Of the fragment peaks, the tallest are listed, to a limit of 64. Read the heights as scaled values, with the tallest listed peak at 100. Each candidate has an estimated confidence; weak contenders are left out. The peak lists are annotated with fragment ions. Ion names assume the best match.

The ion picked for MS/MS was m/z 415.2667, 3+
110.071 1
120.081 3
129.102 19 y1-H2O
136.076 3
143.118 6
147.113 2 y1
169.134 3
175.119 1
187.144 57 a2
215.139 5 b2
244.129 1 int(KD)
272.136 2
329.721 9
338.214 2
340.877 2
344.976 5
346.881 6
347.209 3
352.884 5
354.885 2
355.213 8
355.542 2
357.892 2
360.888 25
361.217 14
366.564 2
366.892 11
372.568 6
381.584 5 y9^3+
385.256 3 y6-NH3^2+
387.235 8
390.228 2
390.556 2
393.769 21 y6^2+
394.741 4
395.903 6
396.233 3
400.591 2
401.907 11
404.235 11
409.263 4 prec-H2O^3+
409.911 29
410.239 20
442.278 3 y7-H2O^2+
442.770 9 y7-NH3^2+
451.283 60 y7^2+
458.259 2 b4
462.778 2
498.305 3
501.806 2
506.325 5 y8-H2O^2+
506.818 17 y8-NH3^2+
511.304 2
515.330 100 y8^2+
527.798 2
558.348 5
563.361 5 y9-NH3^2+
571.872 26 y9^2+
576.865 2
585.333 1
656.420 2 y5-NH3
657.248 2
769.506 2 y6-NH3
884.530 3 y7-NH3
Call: TLKDITRRLK (prob. 99%)
Modifications: none
Formula: C54H102N18O15
Calculated monoisotopic mass: 1242.7772 Da
Share of listed intensity explained: 59%
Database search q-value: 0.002
Source protein: ATP synthase F(1) complex subunit gamma, mitochondrial (ATP5F1C, P36542)
Observed mass: 1242.778 Da
Order taken from the database: I5-L9

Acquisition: Species of origin: Homo sapiens. Sample details: extract: HLA-I bound peptides (immunoprecipitation). The analysis was done without digesting the sample with a protease. How were the spectra acquired? On Orbitrap Fusion Lumos, using HCD.